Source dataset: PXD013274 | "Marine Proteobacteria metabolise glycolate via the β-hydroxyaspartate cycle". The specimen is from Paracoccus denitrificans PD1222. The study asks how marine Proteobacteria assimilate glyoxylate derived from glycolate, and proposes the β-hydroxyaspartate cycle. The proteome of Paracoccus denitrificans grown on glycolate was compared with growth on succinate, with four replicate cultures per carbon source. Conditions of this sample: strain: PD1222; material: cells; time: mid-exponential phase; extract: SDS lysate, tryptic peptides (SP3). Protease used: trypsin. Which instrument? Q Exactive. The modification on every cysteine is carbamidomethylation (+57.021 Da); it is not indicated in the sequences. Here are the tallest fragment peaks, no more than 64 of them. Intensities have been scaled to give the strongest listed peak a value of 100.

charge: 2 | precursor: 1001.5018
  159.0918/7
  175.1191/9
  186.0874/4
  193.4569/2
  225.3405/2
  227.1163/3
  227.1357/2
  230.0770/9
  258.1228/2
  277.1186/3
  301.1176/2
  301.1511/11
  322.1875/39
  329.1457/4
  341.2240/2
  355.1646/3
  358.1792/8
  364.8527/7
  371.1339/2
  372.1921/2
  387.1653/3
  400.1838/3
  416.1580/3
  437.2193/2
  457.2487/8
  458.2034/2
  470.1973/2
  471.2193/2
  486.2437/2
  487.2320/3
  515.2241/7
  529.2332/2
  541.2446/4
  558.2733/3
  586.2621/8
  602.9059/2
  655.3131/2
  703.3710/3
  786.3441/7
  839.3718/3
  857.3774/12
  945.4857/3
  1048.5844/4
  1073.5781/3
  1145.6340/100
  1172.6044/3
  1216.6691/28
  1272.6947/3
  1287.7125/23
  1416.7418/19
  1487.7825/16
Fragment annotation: 175.1191 y1 +R, 322.1875 y2 +F, 437.2193 y3 +D, 1048.5844 y9, 1145.6340 y10 +P, 1216.6691 y11 +A, 1287.7125 y12 +A, 1416.7418 y13 +E, 1487.7825 y14 +A, 230.0770 b3 +GGD, 329.1457 b4 +V, 515.2241 b5 +W, 586.2621 b6 +A, 786.3441 b8 +EA, 857.3774 b9 +A, 839.3718 b9-H2O, 301.1511 a4, 487.2320 a5, 258.1228 int. WA, 387.1653 int. WAE, 458.2034 int. GDVW, 159.0918 imm. W
Candidate: GGDVWAEAAPGLNTLIDFR [high, 99%]
Modified residues: none
Formula: C90H136N24O28
Calculated monoisotopic mass: 2000.9956 Da
Precursor mass error: -3.3 ppm
Share of listed intensity explained: 78%
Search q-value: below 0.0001
Protein: GTPase Obg (obg, A1B9C8)
Location: 42-60
Taxon: Paracoccus denitrificans
Order not fixed by the main ion series: G1-D3, G11-I16